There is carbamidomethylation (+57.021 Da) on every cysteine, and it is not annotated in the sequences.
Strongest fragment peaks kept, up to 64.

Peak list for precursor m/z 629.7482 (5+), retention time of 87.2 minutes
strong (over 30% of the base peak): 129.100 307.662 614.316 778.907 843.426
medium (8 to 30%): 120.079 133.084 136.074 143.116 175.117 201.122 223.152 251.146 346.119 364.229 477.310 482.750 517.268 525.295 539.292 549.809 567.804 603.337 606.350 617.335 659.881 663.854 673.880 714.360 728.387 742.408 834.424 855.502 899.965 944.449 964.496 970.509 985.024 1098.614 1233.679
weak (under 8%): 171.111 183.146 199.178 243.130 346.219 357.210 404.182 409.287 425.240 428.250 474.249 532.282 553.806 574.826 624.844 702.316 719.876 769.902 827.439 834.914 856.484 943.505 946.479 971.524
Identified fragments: y1+ +R = 175.117, y3+ +ND = 404.182, y4+ +L = 517.268, y5+ +P = 614.316, y5++ = 307.662, y6+ +K = 742.408, y7+ +L = 855.502, y7++ = 428.250, y8+ +D = 970.509, y9+ +K = 1098.614, y9++ = 549.809, y10++ +I = 606.350, y11++ +D = 663.854, y12++ +E = 728.387, y13++ +T = 778.907, y14++ +E = 843.426, y15++ +L = 899.965, y17++ +GI = 985.024, b2+ +HL = 251.146, b3+ +I = 364.229, b4+ +L = 477.310, b7++ +KED = 425.240, b8+ +D = 964.496, b8++ = 482.750, b9++ +I = 539.292, b11+ +VG = 1233.679, b11++ = 617.335, b12++ +I = 673.880, y12-NH3++ = 719.876, y13-H2O++ = 769.902, y14-H2O++ = 834.424, y14-NH3++ = 834.914, b3-H2O+ = 346.219, b8-H2O+ = 946.479, a2+ = 223.152, int(GI-CO) = 143.116, int(GI) = 171.111, int(LE) = 243.130, int(TED) = 346.119, int(DIK) = 357.210
Top hit: HLILKEDDIVGILETEDIKDLKPLNDR
Certainty: very strong, 99%
Mods: none | Molecular formula: C139H234N36O46 | Monoisotopic mass: 3143.7078 Da | Matched intensity: 70% | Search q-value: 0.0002 | Source protein: 20 kDa chaperonin, chloroplastic (CPN20, O65282) | Protein positions: 140-166 | Organism: Arabidopsis thaliana | Observed mass: 3143.705 Da | Order taken from the database: H1-L2, K5-D7, N25-D26

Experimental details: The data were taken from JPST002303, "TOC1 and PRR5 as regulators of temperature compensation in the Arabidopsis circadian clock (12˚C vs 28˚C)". Material from Arabidopsis thaliana was analysed. Protease for the digest: trypsin. Fragmentation: HCD; instrument: Orbitrap Exploris 480.